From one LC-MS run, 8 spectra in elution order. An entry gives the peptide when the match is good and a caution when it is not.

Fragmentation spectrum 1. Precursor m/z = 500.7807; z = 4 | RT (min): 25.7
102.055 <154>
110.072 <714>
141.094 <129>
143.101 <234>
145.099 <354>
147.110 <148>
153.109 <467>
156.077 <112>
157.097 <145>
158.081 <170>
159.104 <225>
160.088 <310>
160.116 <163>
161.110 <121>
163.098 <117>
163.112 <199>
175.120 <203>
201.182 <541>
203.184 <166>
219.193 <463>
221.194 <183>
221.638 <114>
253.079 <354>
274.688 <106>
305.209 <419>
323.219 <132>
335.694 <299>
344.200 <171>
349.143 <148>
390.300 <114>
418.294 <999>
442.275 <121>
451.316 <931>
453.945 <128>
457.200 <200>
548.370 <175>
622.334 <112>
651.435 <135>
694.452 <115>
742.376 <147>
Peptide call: (+304.21)-LVGEGN(+0.98)HHAESIK(+304.21)
Reliability: 30%
Ion assignments: 418.294 [b1]; 451.316 [y1]; 110.072 [imm H]; 102.055 [imm E]; 742.376 [y11^2]; 651.435 [y3]; 390.300 [a1]

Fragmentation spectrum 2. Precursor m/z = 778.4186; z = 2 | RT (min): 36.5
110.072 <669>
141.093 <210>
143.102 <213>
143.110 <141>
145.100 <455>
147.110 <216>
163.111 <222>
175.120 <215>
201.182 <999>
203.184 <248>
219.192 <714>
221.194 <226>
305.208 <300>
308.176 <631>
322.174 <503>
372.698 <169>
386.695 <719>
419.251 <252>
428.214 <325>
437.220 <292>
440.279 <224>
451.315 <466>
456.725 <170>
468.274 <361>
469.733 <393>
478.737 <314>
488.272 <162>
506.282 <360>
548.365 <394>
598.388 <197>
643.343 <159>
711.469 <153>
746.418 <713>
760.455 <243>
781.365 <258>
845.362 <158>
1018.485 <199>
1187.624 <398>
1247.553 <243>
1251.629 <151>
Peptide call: (+304.21)-YM(+15.99)DN(+0.98)IFK(+304.21)
Reliability: 65%
Ion assignments: 746.418 [precursor-CH4SO^2]; 451.315 [y1]; 468.274 [b1]; 781.365 [b4-CH4SO]; 440.279 [a1]; 598.388 [y2]; 845.362 [b4]; 711.469 [y3]

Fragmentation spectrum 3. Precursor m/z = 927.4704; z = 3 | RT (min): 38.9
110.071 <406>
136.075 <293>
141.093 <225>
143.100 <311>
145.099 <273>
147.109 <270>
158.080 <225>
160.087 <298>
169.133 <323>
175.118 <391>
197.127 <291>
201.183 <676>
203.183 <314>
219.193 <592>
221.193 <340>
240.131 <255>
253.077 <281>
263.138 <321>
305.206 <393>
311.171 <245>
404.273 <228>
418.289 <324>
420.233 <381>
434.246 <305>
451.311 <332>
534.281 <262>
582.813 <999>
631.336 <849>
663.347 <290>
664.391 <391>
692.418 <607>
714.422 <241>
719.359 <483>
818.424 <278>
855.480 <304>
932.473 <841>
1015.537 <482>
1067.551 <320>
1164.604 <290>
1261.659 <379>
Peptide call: (+304.21)-N(+0.98)GGGQVNPVFEDPPPDYPGSK(+304.21)
Reliability: 98%
Explained intensity: 49%; Bonds covered: 11 of 20; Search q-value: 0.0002; Protein: Sodium-dependent nutrient amino acid transporter 1 (C7M84_011413, A0A3R7Q795); Protein positions: 44-64; Order not fixed by the main ion series: G4-Q5, P8-D12, P15-D16, P18-S20
Ion assignments: 582.813 [y8^2]; 631.336 [y9^2]; 932.473 [b7]; 692.418 [y4]; 719.359 [b5]; 420.233 [b1]; 1261.659 [y9]; 451.311 [y1]; 169.133 [internal-PV-CO]; 1067.551 [y7]; 855.480 [y5]; 136.075 [imm Y]; 197.127 [internal-PV]; 1164.604 [y8]; 818.424 [b6]; 534.281 [b3]; 311.171 [internal-VNP]

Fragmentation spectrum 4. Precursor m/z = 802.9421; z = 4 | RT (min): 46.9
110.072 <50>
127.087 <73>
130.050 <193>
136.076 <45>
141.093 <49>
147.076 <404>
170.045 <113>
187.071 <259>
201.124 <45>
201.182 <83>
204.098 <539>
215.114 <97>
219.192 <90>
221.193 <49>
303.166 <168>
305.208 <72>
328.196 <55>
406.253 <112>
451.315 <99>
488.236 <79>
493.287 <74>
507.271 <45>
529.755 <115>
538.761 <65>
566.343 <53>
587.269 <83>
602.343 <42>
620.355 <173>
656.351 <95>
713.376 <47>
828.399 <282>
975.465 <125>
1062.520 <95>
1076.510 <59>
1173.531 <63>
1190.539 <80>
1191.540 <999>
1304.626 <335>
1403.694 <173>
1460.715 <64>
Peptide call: (+304.21)-DSLPPYTVEDLK(+304.21)FNEVSVDK(+304.21) with an M+1 precursor
Reliability: 45%
Lower-ranked matches: (+304.21)-DSLPPYTVEDLK(+304.21)FN(+0.98)EVSVDK(+304.21), probability 10%
Ion assignments (top candidate): 620.355 [b3]; 1403.694 [b10-H2O]; 451.315 [y1]; 566.343 [y2]; 136.076 [imm Y]; 507.271 [b2]; 602.343 [b3-H2O]

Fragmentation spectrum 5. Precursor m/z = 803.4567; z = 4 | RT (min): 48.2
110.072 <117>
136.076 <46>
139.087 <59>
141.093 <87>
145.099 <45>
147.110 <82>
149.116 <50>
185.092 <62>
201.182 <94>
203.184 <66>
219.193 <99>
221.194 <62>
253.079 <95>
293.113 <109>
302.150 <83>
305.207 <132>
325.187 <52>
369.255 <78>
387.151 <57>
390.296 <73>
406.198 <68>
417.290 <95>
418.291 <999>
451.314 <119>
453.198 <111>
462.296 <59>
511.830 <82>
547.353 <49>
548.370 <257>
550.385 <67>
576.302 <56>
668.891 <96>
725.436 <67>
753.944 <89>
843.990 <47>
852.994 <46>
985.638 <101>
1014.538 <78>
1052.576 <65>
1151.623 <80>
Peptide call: (+304.21)-K(+304.21)WVAENLGPTLLQHGYEDVK(+304.21) with an M+1 precursor
Reliability: 95%
Explained intensity: 26%; Bonds covered: 12 of 19; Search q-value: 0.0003; Order not fixed by the main ion series: E5-N6, P9-T10, L11-Q13, G15-D18
Ion assignments: 451.314 [y1]; 110.072 [imm H]; 668.891 [b6^2]; 753.944 [b8^2]; 511.830 [b3^2]; 1014.538 [y6]; 369.255 [b1^2]; 725.436 [b7^2]; 550.385 [y2]; 462.296 [b2^2]; 576.302 [y7^2]; 547.353 [b4^2]; 843.990 [b10-H2O^2]; 136.076 [imm Y]; 852.994 [b10^2]

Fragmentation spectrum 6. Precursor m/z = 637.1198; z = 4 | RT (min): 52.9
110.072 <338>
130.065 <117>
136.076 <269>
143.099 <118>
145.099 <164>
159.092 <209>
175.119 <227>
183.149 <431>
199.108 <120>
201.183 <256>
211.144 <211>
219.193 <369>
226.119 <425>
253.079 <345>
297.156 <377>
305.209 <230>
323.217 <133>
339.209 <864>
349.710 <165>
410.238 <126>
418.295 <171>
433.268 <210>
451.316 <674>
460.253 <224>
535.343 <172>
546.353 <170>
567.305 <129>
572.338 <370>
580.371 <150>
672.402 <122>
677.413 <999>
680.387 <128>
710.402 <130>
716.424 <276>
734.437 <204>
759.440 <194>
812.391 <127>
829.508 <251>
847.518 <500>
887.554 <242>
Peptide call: (+304.21)-AGITSLPQALMN(+0.98)GVPLPEK(+304.21)
Reliability: 65%
Lower-ranked matches: (+304.21)-AGITSLPQALMNGVPLPEK(+304.21) with an M+1 precursor, probability 20%
Ion assignments (top candidate): 677.413 [y3]; 339.209 [y3^2]; 451.316 [y1]; 847.518 [b6]; 183.149 [internal-LP-CO]; 226.119 [internal-PQ]; 297.156 [internal-PQA]; 716.424 [b5-H2O]; 829.508 [b6-H2O]; 887.554 [y5]; 211.144 [internal-LP]; 433.268 [b2]; 734.437 [b5]; 546.353 [b3]; 580.371 [y2]; 410.238 [internal-LPQA]

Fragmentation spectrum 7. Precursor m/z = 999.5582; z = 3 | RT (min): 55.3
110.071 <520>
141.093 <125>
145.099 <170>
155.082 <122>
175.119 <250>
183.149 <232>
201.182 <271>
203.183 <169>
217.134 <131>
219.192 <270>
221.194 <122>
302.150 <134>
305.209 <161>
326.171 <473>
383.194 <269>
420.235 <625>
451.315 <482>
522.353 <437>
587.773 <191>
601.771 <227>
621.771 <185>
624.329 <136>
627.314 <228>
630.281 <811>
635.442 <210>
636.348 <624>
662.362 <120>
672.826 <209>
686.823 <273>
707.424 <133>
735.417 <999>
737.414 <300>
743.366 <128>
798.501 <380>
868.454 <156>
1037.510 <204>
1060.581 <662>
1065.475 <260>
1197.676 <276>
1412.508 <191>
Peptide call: (+304.21)-TTEVPLDPFGPIDIN(+0.98)GNIYIAK(+304.21)
Reliability: 65%
Lower-ranked matches: (+304.21)-TTEVPLDPFGPIDINGNIYIAK(+304.21) with an M+1 precursor, probability 10%; (+304.21)-TTEVPLDPFGPIDINGN(+0.98)IYIAK(+304.21), probability 10%
Protein: Thrombospondin-like N-terminal domain-containing protein (C7M84_002019, A0A3R7MDX3); Protein positions: 215-236
Ion assignments (top candidate): 735.417 [b4]; 1060.581 [b7]; 636.348 [b3]; 451.315 [y1]; 326.171 [internal-EVP]; 522.353 [y2]; 798.501 [y4]; 1197.676 [y8]; 383.194 [internal-GPID]; 627.314 [internal-PLDPFG]; 635.442 [y3]; 302.150 [internal-PFG]; 707.424 [a4]

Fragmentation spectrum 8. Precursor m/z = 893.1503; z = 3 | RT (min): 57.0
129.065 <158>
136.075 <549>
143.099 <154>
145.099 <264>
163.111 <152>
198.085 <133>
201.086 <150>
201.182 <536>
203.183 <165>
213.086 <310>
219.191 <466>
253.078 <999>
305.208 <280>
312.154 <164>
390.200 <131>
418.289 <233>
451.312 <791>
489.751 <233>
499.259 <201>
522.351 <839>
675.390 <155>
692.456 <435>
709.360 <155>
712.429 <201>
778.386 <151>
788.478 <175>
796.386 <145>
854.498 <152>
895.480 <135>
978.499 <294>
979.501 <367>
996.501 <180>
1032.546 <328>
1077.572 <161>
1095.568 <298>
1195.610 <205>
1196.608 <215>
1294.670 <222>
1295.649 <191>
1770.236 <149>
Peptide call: (+304.21)-IQEIEDYVQSVDVAAFNK(+304.21) with an M+1 precursor
Reliability: 98%
Explained intensity: 31%; Bonds covered: 9 of 17; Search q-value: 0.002; Protein: Elongation factor 1-delta protein (C7M84_015318, A0A3R7LWV0); Protein positions: 329-346; Order not fixed by the main ion series: Q2-E3, E5-D6, Q9-V13, F16-N17
Ion assignments: 451.312 [y1]; 136.075 [imm Y]; 1032.546 [b6]; 305.208 [cleaved tag]; 418.289 [b1]; 1294.670 [b8]; 1196.608 [b7 iso1]; 1195.610 [b7]; 712.429 [y3]; 788.478 [b4]; 675.390 [b3]; 854.498 [y5]

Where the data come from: Biological source: Penaeus vannamei. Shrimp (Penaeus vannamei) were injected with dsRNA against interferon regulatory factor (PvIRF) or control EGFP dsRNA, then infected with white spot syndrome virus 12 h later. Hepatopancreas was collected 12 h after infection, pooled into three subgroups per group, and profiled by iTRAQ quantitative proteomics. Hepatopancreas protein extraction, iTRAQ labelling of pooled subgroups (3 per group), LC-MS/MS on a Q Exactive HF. Sample conditions: material: hepatopancreas; treatment: white spot syndrome virus infection; time: 12 h post infection. For digestion, trypsin was used. Spectrometer: Q Exactive HF.